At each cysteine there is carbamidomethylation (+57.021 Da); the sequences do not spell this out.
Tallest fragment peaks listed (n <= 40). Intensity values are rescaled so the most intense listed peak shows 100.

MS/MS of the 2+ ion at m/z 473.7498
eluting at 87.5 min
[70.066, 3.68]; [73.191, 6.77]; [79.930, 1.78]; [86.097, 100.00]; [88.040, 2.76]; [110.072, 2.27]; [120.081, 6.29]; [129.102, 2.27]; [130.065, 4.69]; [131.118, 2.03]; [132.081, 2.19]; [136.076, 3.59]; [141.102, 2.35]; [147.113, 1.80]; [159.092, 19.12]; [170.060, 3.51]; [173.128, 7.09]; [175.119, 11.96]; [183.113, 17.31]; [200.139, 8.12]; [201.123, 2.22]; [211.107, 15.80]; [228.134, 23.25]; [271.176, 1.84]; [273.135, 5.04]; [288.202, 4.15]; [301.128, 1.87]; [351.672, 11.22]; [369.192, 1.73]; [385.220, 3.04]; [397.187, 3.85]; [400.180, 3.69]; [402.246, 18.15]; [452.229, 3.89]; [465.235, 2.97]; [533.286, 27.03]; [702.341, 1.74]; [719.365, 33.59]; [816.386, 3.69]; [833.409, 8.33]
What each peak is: 175.119 [y1]; 288.202 [y2]; 402.246 [y3]; 533.286 [y4]; 719.365 [y5]; 833.409 [y6]; 228.134 [b2]; 271.176 [y2-NH3]; 385.220 [y3-NH3]; 702.341 [y5-NH3]; 351.672 [y5-NH3²⁺]; 816.386 [y6-NH3]; 211.107 [b2-NH3]; 397.187 [b3-NH3]; 200.139 [a2]; 465.235 [precursor-NH3²⁺]; 273.135 [NW-CO internal]; 301.128 [NW internal]; 86.097 [immonium L/I]; 159.092 [immonium W]
Leading candidate: LNWMNLR
ID confidence: secure
Also possible: none in contention
Precursor mass error: -0.4 ppm
Intensity explained: 79%
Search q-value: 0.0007
Source protein: Phosphodiesterase delta-like protein (NEMVEDRAFT_v1g189274, A7SFK7)
Species: Nematostella vectensis
Observed mass: 945.485 Da
Order taken from the database: none

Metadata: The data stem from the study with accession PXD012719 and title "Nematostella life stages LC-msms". Sampled organism(s): Nematostella vectensis. Digestion of the proteins employed trypsin. Instrument: Q Exactive (fragmentation by HCD).